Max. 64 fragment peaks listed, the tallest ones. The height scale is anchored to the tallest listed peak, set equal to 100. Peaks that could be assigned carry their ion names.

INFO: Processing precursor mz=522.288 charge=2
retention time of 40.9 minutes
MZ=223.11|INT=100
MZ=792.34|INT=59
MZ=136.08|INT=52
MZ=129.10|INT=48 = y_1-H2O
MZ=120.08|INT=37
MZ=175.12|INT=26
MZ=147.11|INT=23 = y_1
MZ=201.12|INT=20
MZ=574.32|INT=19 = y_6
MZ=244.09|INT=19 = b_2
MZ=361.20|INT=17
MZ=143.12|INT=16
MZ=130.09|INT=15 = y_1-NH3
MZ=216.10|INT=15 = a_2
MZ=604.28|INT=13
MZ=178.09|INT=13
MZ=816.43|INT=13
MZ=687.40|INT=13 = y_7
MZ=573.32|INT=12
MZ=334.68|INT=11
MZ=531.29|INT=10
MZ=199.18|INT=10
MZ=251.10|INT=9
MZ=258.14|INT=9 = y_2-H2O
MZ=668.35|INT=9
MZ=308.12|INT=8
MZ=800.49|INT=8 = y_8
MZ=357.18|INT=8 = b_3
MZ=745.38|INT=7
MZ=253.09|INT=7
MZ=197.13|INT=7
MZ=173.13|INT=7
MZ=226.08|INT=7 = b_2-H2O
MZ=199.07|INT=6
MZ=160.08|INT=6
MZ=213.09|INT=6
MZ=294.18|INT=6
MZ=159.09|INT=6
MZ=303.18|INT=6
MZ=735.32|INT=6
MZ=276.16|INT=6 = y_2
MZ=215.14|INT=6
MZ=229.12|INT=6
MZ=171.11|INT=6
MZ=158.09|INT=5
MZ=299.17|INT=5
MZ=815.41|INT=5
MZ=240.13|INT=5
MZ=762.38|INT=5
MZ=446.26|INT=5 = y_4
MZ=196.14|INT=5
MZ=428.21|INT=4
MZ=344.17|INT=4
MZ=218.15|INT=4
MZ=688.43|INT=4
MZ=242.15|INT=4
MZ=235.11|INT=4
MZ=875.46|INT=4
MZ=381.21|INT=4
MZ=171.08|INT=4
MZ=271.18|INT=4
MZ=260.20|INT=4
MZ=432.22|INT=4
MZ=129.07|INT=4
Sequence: NELLGAGIEK
ID confidence: high, 99%
Alternative assignments: nothing close
PTMs: none; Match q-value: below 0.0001; Protein match: Fizzy-related protein homolog (Fzr1, Q9R1K5); Residues: 97-106
Likely also present: SYGMNEWR (2+, m/z 521.72): 175.12 [y_1], 251.10 [b_2], 308.12 [b_3], 361.20 [y_2], 604.28 [y_4], 735.32 [y_5], 792.34 [y_6]

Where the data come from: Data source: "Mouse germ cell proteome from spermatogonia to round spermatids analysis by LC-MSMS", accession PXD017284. Sample source (organism): Mus musculus. Sample conditions: material: male germ cells; time: round spermatids; fraction: fraction 1. Protease used: trypsin. Fragment spectra were generated by HCD and measured on Q Exactive HF.